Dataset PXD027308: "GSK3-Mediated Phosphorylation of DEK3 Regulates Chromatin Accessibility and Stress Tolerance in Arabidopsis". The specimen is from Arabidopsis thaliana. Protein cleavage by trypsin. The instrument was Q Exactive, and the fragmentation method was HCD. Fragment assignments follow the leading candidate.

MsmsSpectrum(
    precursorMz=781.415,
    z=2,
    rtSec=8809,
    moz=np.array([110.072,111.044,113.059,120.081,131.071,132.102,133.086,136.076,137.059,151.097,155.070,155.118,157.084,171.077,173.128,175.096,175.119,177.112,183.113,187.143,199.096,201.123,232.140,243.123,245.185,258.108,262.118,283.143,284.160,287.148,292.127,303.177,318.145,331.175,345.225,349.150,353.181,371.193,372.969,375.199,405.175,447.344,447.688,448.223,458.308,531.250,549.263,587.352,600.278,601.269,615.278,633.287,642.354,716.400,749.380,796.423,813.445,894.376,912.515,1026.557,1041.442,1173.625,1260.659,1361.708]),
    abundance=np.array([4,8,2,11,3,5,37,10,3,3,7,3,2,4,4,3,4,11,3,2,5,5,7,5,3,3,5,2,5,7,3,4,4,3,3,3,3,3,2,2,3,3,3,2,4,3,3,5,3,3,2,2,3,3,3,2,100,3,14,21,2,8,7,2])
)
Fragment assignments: 813.445 (y7), 1026.557 (y9), 912.515 (y8), 120.081 (immonium F), 1173.625 (y10), 1260.659 (y11), 232.140 (y2), 201.123 (b2), 587.352 (y5), 284.160 (b3-H2O), 262.118 (int FN), 175.119 (y1), 458.308 (y4), 173.128 (a2), 749.380 (b7), 371.193 (b4-H2O), 345.225 (y3), 349.150 (int SFN), 716.400 (y6), 183.113 (b2-H2O), 796.423 (y7-NH3), 1361.708 (y12), 633.287 (b6-NH3)
Proposed peptides:
  LSTSFNVPEELLGR: 0.99
Modifications: none | Elemental formula: C69H112N18O23 | Calculated mass: 1560.8148 Da | Intensity explained: 55% | Cleavages seen: 12 of 13 | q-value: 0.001 | Neutral mass: 1560.815 Da | Peptide ends: one end was not made by the enzyme | Order not shown by the fragments: L1-S2